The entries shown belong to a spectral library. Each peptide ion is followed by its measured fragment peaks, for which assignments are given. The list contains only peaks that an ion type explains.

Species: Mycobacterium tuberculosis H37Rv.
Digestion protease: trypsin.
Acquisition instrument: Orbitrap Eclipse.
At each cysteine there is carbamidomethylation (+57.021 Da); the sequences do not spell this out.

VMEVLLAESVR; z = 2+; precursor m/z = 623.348
175.119 | 73 (y1+)
203.121 | 72 (a2+)
231.116 | 32 (b2+)
360.160 | 53 (b3+)
561.299 | 64 (y5+)
674.385 | 85 (y6+)
787.469 | 100 (y7+)
886.530 | 40 (y8+)
1015.578 | 79 (y9+)
1146.619 | 17 (y10+)
Conf.: 99%